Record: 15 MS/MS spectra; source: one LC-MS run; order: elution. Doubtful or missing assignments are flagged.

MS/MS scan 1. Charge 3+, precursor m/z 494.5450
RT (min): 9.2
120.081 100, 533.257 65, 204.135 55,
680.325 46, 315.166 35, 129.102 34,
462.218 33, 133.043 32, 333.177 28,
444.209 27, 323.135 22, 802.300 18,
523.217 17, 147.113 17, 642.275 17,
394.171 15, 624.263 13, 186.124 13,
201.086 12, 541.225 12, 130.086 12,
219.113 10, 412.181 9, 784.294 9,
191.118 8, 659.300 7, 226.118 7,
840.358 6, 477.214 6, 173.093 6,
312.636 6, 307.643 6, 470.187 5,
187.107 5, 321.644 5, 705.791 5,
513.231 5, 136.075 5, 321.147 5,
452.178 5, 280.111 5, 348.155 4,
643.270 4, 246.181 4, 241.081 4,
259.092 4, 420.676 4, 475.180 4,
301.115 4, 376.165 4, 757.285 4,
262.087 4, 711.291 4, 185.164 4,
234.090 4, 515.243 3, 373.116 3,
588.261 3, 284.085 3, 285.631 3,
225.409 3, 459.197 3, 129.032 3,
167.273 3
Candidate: AD(-18.01)DKETC(+57.02)FAEEGK
Probability: 0.45
Other contenders: ADD(-18.01)KETC(+57.02)FAEEGK (0.45)
The doubt is over which residue is modified.
Observed mass: 1480.613 Da
Labelled peaks, taking the likeliest candidate: {"120.081": "imm(F)", "129.102": "y1-H2O", "130.086": "y1-NH3", "133.043": "imm(C(cam))", "147.113": "y1", "173.093": "internal-AE-CO", "186.124": "y2-H2O", "187.107": "y2-NH3", "191.118": "internal-FA-CO", "201.086": "internal-AE", "204.135": "y2", "219.113": "internal-FA", "234.090": "internal-TC(+57.02)-CO", "241.081": "internal-EE-H2O", "259.092": "internal-EE", "262.087": "internal-TC(+57.02)", "284.085": "b3", "312.636": "b6-H2O(2+)", "315.166": "y3-H2O", "321.644": "b6(2+)", "333.177": "y3", "348.155": "internal-FAE", "394.171": "b4-H2O", "412.181": "b4", "420.676": "y7(2+)", "444.209": "y4-H2O", "462.218": "y4", "470.187": "internal-D(-18.01)DKE", "513.231": "a5", "515.243": "y5-H2O", "523.217": "b5-H2O", "533.257": "y5", "541.225": "b5", "624.263": "b6-H2O", "642.275": "b6", "680.325": "y6", "705.791": "y12(2+)", "784.294": "b7-H2O", "802.300": "b7", "840.358": "y7"}

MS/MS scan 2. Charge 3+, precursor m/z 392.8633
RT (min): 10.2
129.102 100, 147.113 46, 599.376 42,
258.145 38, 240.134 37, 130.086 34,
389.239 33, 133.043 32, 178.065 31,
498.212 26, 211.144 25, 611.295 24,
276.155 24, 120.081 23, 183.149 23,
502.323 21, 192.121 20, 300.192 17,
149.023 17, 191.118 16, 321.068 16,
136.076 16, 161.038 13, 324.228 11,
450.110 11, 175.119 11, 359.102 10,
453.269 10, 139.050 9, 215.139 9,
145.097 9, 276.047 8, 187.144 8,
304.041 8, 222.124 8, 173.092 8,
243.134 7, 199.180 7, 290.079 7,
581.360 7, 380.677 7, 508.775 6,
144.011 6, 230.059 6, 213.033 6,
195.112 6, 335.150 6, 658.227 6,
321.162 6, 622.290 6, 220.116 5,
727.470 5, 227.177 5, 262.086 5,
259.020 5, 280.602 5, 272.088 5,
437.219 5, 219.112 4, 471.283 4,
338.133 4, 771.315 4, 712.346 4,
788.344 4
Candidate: C(+57.02)C(+57.02)EKPLLEK
Probability: 0.99
Elemental formula: C49H85N13O16S2; Calculated mass: 1175.5679 Da; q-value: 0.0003; Observed mass: 1175.568 Da
Labelled peaks: {"129.102": "y1-H2O", "130.086": "y1-NH3", "133.043": "a1", "147.113": "y1", "258.145": "y2-H2O", "276.155": "y2", "280.602": "b4-H2O(2+)", "300.192": "y5(2+)", "321.068": "b2", "324.228": "internal-PLL", "338.133": "b5(2+)", "389.239": "y3", "450.110": "b3", "453.269": "internal-PLLE", "502.323": "y4", "508.775": "y8(2+)", "581.360": "y5-H2O", "599.376": "y5", "658.227": "b5-NH3", "727.470": "y6", "771.315": "b6-NH3", "788.344": "b6"}

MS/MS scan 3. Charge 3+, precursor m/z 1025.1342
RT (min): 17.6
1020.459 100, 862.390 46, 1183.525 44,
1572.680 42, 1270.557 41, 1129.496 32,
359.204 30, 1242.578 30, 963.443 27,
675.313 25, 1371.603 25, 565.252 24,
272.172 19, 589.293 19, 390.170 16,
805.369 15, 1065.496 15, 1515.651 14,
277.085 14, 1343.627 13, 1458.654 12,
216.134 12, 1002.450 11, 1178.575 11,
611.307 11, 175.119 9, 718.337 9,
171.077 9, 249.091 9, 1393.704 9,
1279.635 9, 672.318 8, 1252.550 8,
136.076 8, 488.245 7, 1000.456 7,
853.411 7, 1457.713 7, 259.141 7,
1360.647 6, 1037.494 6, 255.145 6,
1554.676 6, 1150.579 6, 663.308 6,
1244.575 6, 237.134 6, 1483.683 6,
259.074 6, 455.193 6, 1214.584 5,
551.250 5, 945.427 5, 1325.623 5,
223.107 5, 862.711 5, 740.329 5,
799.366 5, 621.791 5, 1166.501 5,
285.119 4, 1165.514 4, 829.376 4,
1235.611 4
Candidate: M(+15.99)ELERPGGNEITRGGSTSYGTGSETESPR picked at isotope +2
Probability: 0.90
Elemental formula: C123H199N39O51S; Calculated mass: 3070.3898 Da; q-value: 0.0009; Observed mass: 3072.381 Da (M+2 peak)
Labelled peaks: {"136.076": "imm(Y)", "175.119": "y1", "249.091": "a2", "255.145": "y2-NH3", "259.074": "b2-H2O", "272.172": "y2", "277.085": "b2", "359.204": "y3", "390.170": "b3", "488.245": "y4", "565.252": "b10(2+)", "589.293": "y5", "621.791": "b11(2+)", "663.308": "b12-H2O(2+)", "672.318": "b12(2+)", "675.313": "b5", "718.337": "y6", "805.369": "y7", "862.390": "y8", "945.427": "y9-H2O", "963.443": "y9", "1000.456": "b9", "1002.450": "y10-H2O", "1020.459": "y10", "1065.496": "b10-CH4SO", "1129.496": "b10", "1165.514": "y11-H2O", "1166.501": "y11-NH3", "1178.575": "b11-CH4SO", "1183.525": "y11", "1214.584": "a11", "1242.578": "b11", "1252.550": "y12-H2O", "1270.557": "y12", "1279.635": "b12-CH4SO", "1325.623": "b12-H2O", "1343.627": "b12", "1371.603": "y13", "1515.651": "y15", "1554.676": "y16-H2O", "1572.680": "y16"}

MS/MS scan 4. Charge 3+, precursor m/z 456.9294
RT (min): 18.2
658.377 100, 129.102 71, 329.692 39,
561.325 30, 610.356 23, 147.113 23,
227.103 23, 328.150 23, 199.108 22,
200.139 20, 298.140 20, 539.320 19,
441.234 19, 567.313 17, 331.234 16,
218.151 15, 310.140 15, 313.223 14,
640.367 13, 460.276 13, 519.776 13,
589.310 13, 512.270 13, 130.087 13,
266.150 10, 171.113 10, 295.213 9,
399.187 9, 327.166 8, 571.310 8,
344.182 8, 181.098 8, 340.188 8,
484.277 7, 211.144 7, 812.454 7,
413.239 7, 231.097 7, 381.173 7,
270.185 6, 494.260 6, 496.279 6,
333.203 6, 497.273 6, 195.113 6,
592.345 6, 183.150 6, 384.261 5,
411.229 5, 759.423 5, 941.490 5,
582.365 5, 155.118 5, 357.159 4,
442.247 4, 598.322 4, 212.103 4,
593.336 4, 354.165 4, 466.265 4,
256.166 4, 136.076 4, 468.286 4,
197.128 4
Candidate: no reliable match
Observed mass: 1367.766 Da

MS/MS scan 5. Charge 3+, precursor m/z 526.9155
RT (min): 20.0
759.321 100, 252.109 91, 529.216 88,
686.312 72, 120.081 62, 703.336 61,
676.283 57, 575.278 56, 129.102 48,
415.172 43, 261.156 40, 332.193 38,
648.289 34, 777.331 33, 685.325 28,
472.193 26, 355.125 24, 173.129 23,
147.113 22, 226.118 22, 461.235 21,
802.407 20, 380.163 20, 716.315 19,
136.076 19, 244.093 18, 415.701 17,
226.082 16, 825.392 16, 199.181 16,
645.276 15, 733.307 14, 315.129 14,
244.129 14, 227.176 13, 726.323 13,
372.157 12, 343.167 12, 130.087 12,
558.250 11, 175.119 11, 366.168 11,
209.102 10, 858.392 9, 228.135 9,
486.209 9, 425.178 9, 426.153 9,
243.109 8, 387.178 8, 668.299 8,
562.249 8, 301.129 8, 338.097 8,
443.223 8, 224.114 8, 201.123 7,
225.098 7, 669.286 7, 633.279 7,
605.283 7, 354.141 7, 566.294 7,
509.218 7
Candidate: (+43.01)-AHYGGFTVQNEANK
Probability: 0.90
Elemental formula: C68H99N21O23; Calculated mass: 1577.7223 Da; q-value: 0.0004; Observed mass: 1577.725 Da
Labelled peaks: {"120.081": "imm(F)", "129.102": "y1-H2O", "130.087": "y1-NH3", "136.076": "imm(Y)", "147.113": "y1", "173.129": "internal-TV-CO", "201.123": "internal-TV", "224.114": "a2", "226.082": "internal-NE-H2O", "228.135": "internal-VQ", "243.109": "internal-QN", "244.093": "internal-NE", "244.129": "y2-NH3", "252.109": "b2", "261.156": "y2", "301.129": "internal-HY", "315.129": "internal-NEA", "332.193": "y3", "343.167": "y6-H2O(2+)", "380.163": "b7-H2O(2+)", "387.178": "a3", "415.172": "b3", "443.223": "y4-H2O", "461.235": "y4", "472.193": "b4", "529.216": "b5", "558.250": "y5-NH3", "575.278": "y5", "648.289": "a6", "676.283": "b6", "685.325": "y6-H2O", "686.312": "y6-NH3", "703.336": "y6", "759.321": "b7-H2O", "777.331": "b7", "802.407": "y7", "858.392": "b8-H2O"}

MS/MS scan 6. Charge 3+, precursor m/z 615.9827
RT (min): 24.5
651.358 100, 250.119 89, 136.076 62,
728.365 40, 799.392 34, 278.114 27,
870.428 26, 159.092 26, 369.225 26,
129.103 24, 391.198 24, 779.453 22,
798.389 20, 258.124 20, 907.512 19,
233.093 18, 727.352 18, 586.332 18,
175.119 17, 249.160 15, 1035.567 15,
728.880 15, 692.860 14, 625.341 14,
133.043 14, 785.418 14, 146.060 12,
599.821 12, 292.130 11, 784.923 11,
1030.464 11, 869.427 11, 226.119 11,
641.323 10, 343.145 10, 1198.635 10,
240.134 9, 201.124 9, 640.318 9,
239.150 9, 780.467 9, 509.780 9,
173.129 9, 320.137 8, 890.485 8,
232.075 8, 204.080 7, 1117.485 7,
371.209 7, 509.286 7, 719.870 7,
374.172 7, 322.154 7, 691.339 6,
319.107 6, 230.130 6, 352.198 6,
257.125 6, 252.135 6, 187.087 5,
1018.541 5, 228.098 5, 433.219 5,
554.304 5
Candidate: unassigned
Observed mass: 1844.926 Da

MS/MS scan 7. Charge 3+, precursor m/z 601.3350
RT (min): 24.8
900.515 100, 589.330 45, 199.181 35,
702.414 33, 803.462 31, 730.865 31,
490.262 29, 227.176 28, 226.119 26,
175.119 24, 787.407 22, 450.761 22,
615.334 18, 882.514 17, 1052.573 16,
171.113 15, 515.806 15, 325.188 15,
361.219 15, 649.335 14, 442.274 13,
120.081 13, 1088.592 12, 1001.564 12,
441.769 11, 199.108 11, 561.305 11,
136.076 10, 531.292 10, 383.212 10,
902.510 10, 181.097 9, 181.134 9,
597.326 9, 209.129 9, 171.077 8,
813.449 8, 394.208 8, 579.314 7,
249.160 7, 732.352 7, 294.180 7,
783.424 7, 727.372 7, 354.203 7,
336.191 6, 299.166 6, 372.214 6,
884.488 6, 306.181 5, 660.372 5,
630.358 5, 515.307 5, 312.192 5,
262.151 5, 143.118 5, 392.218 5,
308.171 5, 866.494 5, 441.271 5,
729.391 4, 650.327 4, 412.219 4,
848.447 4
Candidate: K(+162.05)VPQVSTPTLVEVSR
Probability: 0.90
Elemental formula: C78H136N20O28; Calculated mass: 1800.9833 Da; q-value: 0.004; Observed mass: 1800.983 Da
Labelled peaks: {"171.113": "internal-TP-CO", "175.119": "y1", "181.097": "internal-TP-H2O", "199.108": "internal-TP", "226.119": "internal-PQ", "262.151": "y2", "294.180": "internal-PTL-H2O", "299.166": "b4-H2O(2+)", "308.171": "b4(2+)", "312.192": "internal-PTL", "325.188": "internal-VPQ", "361.219": "y3", "372.214": "b2-H2O", "392.218": "b6-H2O(2+)", "412.219": "internal-PQVS", "441.271": "internal-LVEV", "450.761": "y8(2+)", "490.262": "y4", "589.330": "y5", "597.326": "b4-H2O", "615.334": "b4", "702.414": "y6", "783.424": "b6-H2O", "803.462": "y7", "900.515": "y8", "1001.564": "y9", "1088.592": "y10"}

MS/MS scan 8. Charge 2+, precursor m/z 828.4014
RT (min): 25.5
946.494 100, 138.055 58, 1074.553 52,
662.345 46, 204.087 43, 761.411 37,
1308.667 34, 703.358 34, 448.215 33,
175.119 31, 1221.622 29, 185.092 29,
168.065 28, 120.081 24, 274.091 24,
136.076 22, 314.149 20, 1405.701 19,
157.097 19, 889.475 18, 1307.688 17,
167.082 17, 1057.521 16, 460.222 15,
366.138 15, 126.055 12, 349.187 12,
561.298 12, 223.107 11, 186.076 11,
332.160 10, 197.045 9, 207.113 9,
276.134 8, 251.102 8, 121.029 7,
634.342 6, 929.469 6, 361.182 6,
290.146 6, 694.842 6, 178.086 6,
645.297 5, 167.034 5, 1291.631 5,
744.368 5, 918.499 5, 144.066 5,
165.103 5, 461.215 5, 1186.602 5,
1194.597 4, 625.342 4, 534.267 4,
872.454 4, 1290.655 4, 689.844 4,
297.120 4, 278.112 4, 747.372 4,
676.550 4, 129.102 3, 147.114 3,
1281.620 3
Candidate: YSPSFQGQVTIS(+27.99)ADK
Probability: 0.70
Observed mass: 1654.788 Da
Labelled peaks: {"120.081": "imm(F)", "129.102": "y1-H2O", "136.076": "imm(Y)", "147.114": "y1", "223.107": "a2", "251.102": "b2", "314.149": "internal-QGQ", "448.215": "y4", "460.222": "internal-PSFQ", "461.215": "internal-FQGQ", "561.298": "y5", "662.345": "y6", "694.842": "y13-NH3(2+)", "703.358": "y13(2+)", "744.368": "y7-NH3", "761.411": "y7", "872.454": "y8-NH3", "889.475": "y8", "929.469": "y9-NH3", "946.494": "y9", "1057.521": "y10-NH3", "1074.553": "y10", "1221.622": "y11", "1290.655": "y12-H2O", "1291.631": "y12-NH3", "1308.667": "y12", "1405.701": "y13"}

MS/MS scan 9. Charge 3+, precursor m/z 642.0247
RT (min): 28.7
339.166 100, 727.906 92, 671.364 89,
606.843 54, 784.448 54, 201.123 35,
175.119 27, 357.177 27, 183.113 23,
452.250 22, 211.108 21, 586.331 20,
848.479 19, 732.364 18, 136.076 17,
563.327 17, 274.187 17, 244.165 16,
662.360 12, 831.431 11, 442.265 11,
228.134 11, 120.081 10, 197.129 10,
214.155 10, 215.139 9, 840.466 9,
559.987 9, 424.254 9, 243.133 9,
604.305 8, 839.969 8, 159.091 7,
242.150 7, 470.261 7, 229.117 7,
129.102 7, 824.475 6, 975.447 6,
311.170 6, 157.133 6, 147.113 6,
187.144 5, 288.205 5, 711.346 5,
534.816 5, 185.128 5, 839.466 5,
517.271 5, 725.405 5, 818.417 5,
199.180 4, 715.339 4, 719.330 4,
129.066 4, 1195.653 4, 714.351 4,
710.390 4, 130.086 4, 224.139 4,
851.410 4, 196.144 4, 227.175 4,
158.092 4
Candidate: no peptide assigned
Observed mass: 1923.052 Da

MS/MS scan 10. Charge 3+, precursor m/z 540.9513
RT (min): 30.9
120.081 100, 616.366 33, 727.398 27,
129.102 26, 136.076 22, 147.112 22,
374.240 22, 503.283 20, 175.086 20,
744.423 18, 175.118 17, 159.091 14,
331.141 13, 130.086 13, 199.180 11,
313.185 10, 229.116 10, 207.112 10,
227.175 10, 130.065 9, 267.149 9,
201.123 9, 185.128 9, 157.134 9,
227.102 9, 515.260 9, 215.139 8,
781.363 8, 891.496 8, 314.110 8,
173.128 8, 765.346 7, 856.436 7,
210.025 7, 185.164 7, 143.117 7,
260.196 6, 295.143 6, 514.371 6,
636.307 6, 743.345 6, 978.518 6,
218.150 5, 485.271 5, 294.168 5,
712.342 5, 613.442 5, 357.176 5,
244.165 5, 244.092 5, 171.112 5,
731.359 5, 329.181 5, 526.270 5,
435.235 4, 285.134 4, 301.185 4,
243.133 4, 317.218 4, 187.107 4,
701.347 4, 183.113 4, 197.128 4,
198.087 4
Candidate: IAQW(+15.99)QSFQLEGGLK
Probability: 0.70
Observed mass: 1619.832 Da
Labelled peaks: {"120.081": "imm(F)", "129.102": "y1-H2O", "130.086": "y1-NH3", "143.117": "internal-GL-CO", "147.112": "y1", "157.134": "a2", "159.091": "imm(W)", "171.112": "internal-GL", "185.128": "b2", "215.139": "internal-LE-CO", "243.133": "internal-LE", "244.092": "internal-EGG", "260.196": "y2", "313.185": "b3", "317.218": "y3", "331.141": "internal-QW(+15.99)", "357.176": "internal-LEGG", "374.240": "y4", "485.271": "y5-H2O", "503.283": "y5", "515.260": "b4", "616.366": "y6", "712.342": "b6-H2O", "727.398": "y7-NH3", "744.423": "y7", "891.496": "y8", "978.518": "y9"}

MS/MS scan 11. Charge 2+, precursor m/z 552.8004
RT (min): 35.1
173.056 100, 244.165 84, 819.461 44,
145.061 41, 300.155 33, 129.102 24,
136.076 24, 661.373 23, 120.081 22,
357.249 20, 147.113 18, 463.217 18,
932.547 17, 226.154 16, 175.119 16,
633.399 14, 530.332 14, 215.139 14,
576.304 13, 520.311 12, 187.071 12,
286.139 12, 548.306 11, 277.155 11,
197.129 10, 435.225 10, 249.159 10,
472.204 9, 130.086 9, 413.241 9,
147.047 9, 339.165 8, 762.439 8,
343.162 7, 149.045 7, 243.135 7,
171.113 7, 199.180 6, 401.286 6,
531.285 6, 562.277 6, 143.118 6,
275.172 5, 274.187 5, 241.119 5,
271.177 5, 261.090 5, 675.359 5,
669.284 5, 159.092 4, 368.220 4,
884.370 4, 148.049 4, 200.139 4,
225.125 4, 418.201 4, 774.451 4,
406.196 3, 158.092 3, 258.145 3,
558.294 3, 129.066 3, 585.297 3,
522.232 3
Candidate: (+43.01)-EIGELYLPK
Probability: 0.90
Elemental formula: C51H81N11O16; Calculated mass: 1103.5863 Da; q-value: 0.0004; Observed mass: 1103.586 Da
Labelled peaks: {"129.102": "y1-H2O", "130.086": "y1-NH3", "136.076": "imm(Y)", "143.118": "internal-IG-CO", "145.061": "a1", "147.113": "y1", "171.113": "internal-IG", "173.056": "b1", "187.071": "internal-GE", "215.139": "internal-EL-CO", "225.125": "internal-EL-H2O", "226.154": "y2-H2O", "243.135": "internal-EL", "244.165": "y2", "249.159": "internal-LY-CO", "258.145": "a2", "277.155": "internal-LY", "286.139": "b2", "300.155": "internal-IGE", "343.162": "b3", "357.249": "y3", "406.196": "internal-ELY", "413.241": "internal-IGEL", "463.217": "internal-GELY", "472.204": "b4", "520.311": "y4", "633.399": "y5", "762.439": "y6", "819.461": "y7", "932.547": "y8"}

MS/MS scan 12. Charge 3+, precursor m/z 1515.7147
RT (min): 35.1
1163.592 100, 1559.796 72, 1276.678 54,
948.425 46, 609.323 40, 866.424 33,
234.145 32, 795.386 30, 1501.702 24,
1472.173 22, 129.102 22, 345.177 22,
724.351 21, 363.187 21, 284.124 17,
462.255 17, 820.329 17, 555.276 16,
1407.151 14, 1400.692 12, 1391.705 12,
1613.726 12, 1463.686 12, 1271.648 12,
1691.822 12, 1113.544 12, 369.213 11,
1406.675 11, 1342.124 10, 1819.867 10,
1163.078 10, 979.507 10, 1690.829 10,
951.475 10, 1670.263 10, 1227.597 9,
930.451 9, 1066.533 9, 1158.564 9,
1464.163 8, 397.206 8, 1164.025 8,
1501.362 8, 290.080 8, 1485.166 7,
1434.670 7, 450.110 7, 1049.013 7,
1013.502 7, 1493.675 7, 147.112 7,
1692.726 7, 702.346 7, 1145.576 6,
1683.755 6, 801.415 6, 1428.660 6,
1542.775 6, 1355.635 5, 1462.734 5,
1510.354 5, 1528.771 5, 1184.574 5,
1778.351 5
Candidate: no confident match
Observed mass: 4544.122 Da

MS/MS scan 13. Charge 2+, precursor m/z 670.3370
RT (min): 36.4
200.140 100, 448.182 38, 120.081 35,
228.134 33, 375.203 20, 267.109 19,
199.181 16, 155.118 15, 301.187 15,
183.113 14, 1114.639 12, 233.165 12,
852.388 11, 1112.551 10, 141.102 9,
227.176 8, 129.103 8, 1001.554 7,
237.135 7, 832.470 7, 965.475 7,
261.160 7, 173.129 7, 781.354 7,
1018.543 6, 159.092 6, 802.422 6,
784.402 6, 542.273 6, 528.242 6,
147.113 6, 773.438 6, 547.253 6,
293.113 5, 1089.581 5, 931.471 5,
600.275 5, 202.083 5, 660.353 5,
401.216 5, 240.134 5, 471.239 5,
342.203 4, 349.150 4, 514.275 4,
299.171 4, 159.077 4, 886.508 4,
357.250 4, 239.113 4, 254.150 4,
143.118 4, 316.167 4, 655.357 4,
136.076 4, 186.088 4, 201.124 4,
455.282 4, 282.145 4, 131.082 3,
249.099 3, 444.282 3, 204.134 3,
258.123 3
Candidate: NIFLASFVHEY
Probability: 0.99
Elemental formula: C65H90N14O17; Calculated mass: 1338.6608 Da; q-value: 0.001; Observed mass: 1338.659 Da
Labelled peaks: {"120.081": "imm(F)", "131.082": "internal-AS-CO", "136.076": "imm(Y)", "159.077": "internal-AS", "200.140": "a2", "228.134": "b2", "233.165": "internal-IF-CO", "237.135": "internal-VH", "239.113": "internal-HE-CO", "249.099": "internal-HE-H2O", "261.160": "internal-IF", "267.109": "internal-HE", "293.113": "y2-H2O", "375.203": "b3", "448.182": "y3", "471.239": "internal-SFVH", "547.253": "y4", "781.354": "y6", "852.388": "y7", "965.475": "y8", "1112.551": "y9"}

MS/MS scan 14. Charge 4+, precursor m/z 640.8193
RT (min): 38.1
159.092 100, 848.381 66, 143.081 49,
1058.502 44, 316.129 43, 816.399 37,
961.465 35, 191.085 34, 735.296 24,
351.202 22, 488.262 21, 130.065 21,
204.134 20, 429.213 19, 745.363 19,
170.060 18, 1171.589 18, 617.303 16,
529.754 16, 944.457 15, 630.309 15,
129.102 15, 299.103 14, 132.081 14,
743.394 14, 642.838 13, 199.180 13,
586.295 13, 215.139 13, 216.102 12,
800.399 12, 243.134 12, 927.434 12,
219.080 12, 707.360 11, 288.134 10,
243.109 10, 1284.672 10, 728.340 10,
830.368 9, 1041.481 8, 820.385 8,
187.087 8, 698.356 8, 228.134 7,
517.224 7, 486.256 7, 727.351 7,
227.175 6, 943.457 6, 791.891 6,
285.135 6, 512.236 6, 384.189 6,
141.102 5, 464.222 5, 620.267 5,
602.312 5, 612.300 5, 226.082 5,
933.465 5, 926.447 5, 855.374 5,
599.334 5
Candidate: SM(+15.99)GGKE(+14.02)DLIWELLNQAQEHFGK
Probability: 0.45
Other contenders: SM(+15.99)GGK(+14.02)EDLIWELLNQAQEHFGK (0.30); SM(+15.99)GGKED(+14.02)LIWELLNQAQEHFGK (0.10)
The doubt is over which residue is modified.
Observed mass: 2559.248 Da
Labelled peaks, taking the likeliest candidate: {"129.102": "y1-H2O", "159.092": "imm(W)", "199.180": "internal-LI-CO", "204.134": "y2", "215.139": "internal-EL-CO", "227.175": "internal-LI", "228.134": "internal-LN", "243.109": "internal-NQ", "243.134": "internal-EL", "285.135": "internal-HF", "288.134": "internal-WE-CO", "316.129": "internal-WE", "351.202": "y3", "429.213": "internal-IWE", "464.222": "y8-NH3(2+)", "488.262": "y4", "529.754": "y9(2+)", "586.295": "y10(2+)", "617.303": "y5", "620.267": "b6", "642.838": "y11(2+)", "698.356": "y12-H2O(2+)", "707.360": "y12(2+)", "727.351": "y6-H2O", "728.340": "y6-NH3", "735.296": "b7", "745.363": "y6", "791.891": "y13-NH3(2+)", "800.399": "y13(2+)", "816.399": "y7", "820.385": "a8", "830.368": "b8-H2O", "848.381": "b8", "926.447": "y8-H2O", "927.434": "y8-NH3", "933.465": "a9", "943.457": "b9-H2O", "944.457": "y8", "961.465": "b9", "1041.481": "y9-NH3", "1058.502": "y9", "1171.589": "y10", "1284.672": "y11"}

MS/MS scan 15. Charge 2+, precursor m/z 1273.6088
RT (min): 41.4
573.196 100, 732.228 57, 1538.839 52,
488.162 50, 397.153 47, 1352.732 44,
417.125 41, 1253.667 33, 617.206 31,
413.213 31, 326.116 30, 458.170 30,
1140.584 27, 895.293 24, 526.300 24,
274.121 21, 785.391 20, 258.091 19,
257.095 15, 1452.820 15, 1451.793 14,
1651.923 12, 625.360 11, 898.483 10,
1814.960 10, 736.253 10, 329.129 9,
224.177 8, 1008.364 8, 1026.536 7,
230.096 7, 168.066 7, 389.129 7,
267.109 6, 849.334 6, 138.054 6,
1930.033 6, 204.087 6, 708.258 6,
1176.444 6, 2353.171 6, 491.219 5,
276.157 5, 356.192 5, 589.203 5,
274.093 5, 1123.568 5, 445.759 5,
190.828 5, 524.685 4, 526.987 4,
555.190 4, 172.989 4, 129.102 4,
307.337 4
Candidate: (+27.99)-MPC(+57.02)AEDYLSVVLNQLC(+57.02)VLHEK
Probability: 0.90
Elemental formula: C110H176N28O35S3; Calculated mass: 2545.2015 Da; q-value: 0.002; Observed mass: 2545.203 Da
Labelled peaks: {"129.102": "y1-H2O", "230.096": "internal-PC(+57.02)-CO", "257.095": "b2", "258.091": "internal-PC(+57.02)", "267.109": "internal-HE", "274.121": "internal-LC(+57.02)", "276.157": "y2", "329.129": "internal-PC(+57.02)A", "356.192": "internal-LNQ", "389.129": "a3", "413.213": "y3", "417.125": "b3", "458.170": "internal-PC(+57.02)AE", "488.162": "b4", "526.300": "y4", "573.196": "internal-PC(+57.02)AED", "617.206": "b5", "625.360": "y5", "732.228": "b6", "785.391": "y6", "895.293": "b7", "898.483": "y7", "1008.364": "b8", "1026.536": "y8", "1123.568": "y9-NH3", "1140.584": "y9", "1253.667": "y10", "1352.732": "y11", "1451.793": "y12", "1538.839": "y13", "1651.923": "y14", "1814.960": "y15", "1930.033": "y16"}

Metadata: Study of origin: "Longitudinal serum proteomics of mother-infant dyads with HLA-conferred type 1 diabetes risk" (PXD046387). Taxon: Homo sapiens. Sample conditions: material: cord blood serum; clinical group: HLA-conferred type 1 diabetes risk; time: birth. The digest was prepared with trypsin. MS instrument: Q Exactive HF | fragmentation: HCD.